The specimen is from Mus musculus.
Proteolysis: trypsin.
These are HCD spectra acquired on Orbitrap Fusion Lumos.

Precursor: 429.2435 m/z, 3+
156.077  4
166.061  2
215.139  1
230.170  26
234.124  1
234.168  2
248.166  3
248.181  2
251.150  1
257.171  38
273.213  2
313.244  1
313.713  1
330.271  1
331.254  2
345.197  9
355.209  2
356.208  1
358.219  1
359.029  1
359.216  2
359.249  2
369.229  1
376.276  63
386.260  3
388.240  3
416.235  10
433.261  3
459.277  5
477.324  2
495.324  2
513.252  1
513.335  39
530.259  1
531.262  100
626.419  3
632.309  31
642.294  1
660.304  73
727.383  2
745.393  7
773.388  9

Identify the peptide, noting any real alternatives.
  (+229.16)-DADEIHK(+229.16) - high, 98%

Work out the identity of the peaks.
230.17 intact tag, 251.15 int IH, 257.17 y2²⁺, 313.71 y3²⁺, 345.20 b1, 359.25 y1-NH3, 369.23 y4-H2O²⁺, 376.28 y1, 388.24 a2, 416.24 b2, 495.32 y2-H2O, 513.25 b3-H2O, 513.34 y2, 531.26 b3, 626.42 y3, 632.31 a4, 642.29 b4-H2O, 660.30 b4, 745.39 a5, 773.39 b5

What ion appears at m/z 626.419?
m/z 626.419 is labelled y3, which refers to the last 3 residues (IHK), charge 1+.